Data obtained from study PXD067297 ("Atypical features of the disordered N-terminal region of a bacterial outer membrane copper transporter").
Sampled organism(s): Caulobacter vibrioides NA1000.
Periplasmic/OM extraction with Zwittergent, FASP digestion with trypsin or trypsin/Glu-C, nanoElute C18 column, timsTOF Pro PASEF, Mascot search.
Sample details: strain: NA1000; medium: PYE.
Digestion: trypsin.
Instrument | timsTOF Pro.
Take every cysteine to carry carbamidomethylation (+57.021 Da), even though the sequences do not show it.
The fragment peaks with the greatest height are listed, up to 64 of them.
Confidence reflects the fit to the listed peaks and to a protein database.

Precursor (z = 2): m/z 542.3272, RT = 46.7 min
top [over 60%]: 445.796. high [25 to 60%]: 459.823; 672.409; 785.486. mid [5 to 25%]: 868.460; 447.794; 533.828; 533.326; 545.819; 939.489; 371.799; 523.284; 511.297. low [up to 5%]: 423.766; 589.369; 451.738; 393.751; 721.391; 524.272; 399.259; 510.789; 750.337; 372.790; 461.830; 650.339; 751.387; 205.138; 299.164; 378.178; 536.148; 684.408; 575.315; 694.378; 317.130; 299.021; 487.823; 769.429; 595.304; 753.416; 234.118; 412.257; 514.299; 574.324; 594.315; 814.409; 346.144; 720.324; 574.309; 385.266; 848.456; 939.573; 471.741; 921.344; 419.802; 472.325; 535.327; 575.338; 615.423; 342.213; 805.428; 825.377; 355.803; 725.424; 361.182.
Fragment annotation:
* 472.325 = y4
* 672.409 = y6
* 785.486 = y7
* 412.257 = b4
* 725.424 = b7
* 342.213 = y3-NH3
* 523.284 = b5-H2O
* 524.272 = b5-NH3
* 594.315 = b6-H2O
* 595.304 = b6-NH3
* 533.326 = precursor-H2O 2+
* 533.828 = precursor-H2O 2+ 13C
Peptide: QGLIEALIAR [0.90]
Chemical formula: C48H86N14O14
Share of listed intensity explained: 26%
Source protein: TetR-family transcriptional regulator (CCNA_02578, A0A0H3C9G1)
Observed mass: 1082.640 Da
Order not fixed by the main ion series: Q1-L3, E5-A6, I8-R10